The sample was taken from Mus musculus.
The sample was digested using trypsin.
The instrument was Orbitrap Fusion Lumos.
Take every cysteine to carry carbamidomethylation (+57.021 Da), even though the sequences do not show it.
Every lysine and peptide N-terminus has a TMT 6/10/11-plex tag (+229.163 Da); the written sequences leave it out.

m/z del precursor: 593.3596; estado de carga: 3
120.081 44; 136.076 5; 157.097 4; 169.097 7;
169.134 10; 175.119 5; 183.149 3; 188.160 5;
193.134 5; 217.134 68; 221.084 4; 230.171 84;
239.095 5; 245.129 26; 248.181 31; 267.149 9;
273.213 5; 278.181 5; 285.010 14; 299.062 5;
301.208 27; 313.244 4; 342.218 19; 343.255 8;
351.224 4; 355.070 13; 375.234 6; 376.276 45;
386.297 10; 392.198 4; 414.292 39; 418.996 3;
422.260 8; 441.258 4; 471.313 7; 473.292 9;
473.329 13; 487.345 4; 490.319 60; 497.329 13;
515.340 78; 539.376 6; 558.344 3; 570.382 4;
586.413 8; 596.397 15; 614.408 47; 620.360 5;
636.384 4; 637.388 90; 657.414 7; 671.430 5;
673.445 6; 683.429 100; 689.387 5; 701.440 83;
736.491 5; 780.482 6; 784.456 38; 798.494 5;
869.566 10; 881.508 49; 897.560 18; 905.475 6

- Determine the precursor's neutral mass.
  Applying (m/z − 1.00728) × 3 yields 1777.057 Da.

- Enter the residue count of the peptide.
  The peptide is 12 residues long.

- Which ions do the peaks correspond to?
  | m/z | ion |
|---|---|
| 376.276 | y1+ |
| 490.319 | y2+ |
| 637.388 | y3+ |
| 784.456 | y4+ |
| 881.508 | y5+ |
| 441.258 | y5++ |
| 301.208 | b1+ |
| 414.292 | b2+ |
| 515.340 | b3+ |
| 614.408 | b4+ |
| 701.440 | b5+ |
| 798.494 | b6+ |
| 897.560 | b7+ |
| 473.292 | y2-NH3+ |
| 620.360 | y3-NH3+ |
| 497.329 | b3-H2O+ |
| 596.397 | b4-H2O+ |
| 683.429 | b5-H2O+ |
| 780.482 | b6-H2O+ |
| 273.213 | a1+ |
| 386.297 | a2+ |
| 487.345 | a3+ |
| 586.413 | a4+ |
| 673.445 | a5+ |
| 869.566 | a7+ |
| 217.134 | internal-PF-CO |
| 245.129 | internal-PF |
| 392.198 | internal-PFF |
| 120.081 | F immonium |
| 230.171 | intact tag |

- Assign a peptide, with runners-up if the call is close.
  AITVSPVPFFNK
Reliability: firm, 99%